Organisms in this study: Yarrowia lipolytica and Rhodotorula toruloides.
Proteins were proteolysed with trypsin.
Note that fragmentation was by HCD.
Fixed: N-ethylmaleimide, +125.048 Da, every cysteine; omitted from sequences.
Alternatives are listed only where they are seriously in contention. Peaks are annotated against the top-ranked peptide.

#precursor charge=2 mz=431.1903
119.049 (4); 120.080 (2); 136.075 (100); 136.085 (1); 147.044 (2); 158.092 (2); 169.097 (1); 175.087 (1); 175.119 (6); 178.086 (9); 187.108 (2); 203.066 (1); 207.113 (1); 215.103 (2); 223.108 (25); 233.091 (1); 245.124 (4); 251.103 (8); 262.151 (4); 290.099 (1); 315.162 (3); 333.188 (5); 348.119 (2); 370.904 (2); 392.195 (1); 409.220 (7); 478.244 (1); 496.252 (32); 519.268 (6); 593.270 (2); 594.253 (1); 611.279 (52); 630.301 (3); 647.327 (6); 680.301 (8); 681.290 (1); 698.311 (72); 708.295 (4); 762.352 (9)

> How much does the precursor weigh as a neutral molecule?
Neutral mass = 2 × (m/z − 1.00728) = 860.366 Da.

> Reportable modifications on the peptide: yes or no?
No, none.

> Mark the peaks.
175.119 = y1 +R, 262.151 = y2 +S, 409.220 = y3 +F, 496.252 = y4 +S, 611.279 = y5 +D, 698.311 = y6 +S, 251.103 = b2 +YS, 158.092 = y1-NH3, 245.124 = y2-NH3, 392.195 = y3-NH3, 478.244 = y4-H2O, 593.270 = y5-H2O, 594.253 = y5-NH3, 680.301 = y6-H2O, 681.290 = y6-NH3, 233.091 = b2-H2O, 348.119 = b3-H2O, 223.108 = a2, 203.066 = int. SD, 290.099 = int. SDS, 120.080 = imm F, 136.075 = imm Y

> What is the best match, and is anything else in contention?
YSDSFSR 0.99
Further peaks fit a co-eluting peptide: VDQWGTR, 2+, precursor 431.21. Ions: 215.103 = b2, 333.188 = y3, 519.268 = y4, 647.327 = y5, 762.352 = y6